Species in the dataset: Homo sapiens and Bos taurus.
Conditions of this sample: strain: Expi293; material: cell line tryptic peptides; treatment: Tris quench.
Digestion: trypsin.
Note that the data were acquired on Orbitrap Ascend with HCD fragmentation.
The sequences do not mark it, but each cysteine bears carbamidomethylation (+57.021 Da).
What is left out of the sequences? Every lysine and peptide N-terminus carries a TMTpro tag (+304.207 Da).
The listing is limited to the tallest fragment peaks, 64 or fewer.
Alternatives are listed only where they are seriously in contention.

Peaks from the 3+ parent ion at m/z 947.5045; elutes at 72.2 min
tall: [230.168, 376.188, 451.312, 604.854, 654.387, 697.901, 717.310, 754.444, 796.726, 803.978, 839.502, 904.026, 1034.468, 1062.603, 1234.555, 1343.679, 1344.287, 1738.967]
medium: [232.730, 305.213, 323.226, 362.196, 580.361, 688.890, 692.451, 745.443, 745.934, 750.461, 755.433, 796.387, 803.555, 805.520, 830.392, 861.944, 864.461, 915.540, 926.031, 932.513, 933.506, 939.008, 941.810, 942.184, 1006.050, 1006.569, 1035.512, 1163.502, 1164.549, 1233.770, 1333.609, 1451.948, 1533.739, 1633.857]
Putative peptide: EVKNEVSLVAEGFLPEDGSGR [confident, 99%]
Formula: C112[13C]14H204N28[15N]4O41
Intensity explained: 45%
Cleavages seen: 9 of 20
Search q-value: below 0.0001
Source protein: Elongator complex protein 1 (ELP1, O95163)
Protein's organism: Homo sapiens
Precursor neutral mass: 2839.492 Da
Order not shown by the fragments: E1-E5, E11-F13, P15-D17, G18-R21
Assigned peaks: y4 = 376.188, y7 +PED = 717.310, y8 +L = 830.392, y12 = 1234.555, y15 +SLV = 1533.739, b5(2+) = 604.854, b6(2+) +V = 654.387, b7(2+) +S = 697.901, b8(2+) +L = 754.444, b9(2+) +V = 803.978, b10(2+) +A = 839.502, b14(2+) = 1062.603, b8-H2O(2+) = 745.443, b8-NH3(2+) = 745.934, intact tag = 305.213